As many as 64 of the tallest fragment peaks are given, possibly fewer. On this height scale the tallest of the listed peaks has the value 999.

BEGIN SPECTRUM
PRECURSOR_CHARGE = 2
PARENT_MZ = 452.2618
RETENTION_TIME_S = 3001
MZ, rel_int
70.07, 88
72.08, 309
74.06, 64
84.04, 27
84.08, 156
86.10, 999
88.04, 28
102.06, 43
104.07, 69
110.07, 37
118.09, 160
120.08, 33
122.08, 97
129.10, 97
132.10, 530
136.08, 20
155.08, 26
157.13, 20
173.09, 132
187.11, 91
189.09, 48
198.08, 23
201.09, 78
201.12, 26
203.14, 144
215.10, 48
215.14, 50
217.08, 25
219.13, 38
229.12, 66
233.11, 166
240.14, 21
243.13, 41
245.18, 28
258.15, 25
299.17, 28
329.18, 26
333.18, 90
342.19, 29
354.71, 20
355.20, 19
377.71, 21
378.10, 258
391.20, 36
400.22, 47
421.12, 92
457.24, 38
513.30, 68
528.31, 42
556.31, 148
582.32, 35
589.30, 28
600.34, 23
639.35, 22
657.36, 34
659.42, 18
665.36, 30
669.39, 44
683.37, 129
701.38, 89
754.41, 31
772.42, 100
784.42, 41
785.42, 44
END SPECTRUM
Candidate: KEAALSTAL (0.99)
PTMs: none
Precursor mass error: +1.9 ppm
Share of listed intensity explained: 53%
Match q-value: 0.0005
Neutral mass: 902.509 Da
Peak labels:
- 86.10: imm L/I
- 132.10: y1
- 84.08: imm K-NH3
- 203.14: y2
- 173.09: internal TA
- 683.37: b7-H2O
- 772.42: b8
- 701.38: b7
- 201.09: internal EA
- 513.30: b5
- 74.06: imm T
- 189.09: internal ST
- 400.22: b4
- 102.06: imm E
- 582.32: b6-H2O
- 754.41: b8-H2O
- 342.19: b7-H2O(2+)
- 84.04: imm E-H2O
- 329.18: b3
- 155.08: internal TA-H2O
- 201.12: internal LS
- 258.15: b2
- 600.34: b6
- 240.14: b2-H2O
- 377.71: b8-H2O(2+)

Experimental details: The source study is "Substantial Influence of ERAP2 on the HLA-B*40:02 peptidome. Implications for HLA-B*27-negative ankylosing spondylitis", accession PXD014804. Taxon: Homo sapiens. Recorded for this sample: strain: HMy2.C1R transfected with HLA-B*40:02; material: B lymphoblastoid cells; extract: HLA class I-bound peptides (W6/32 immunoaffinity, acid elution). Undigested sample; no protease applied. Precursors were fragmented using HCD; instrument: Q Exactive.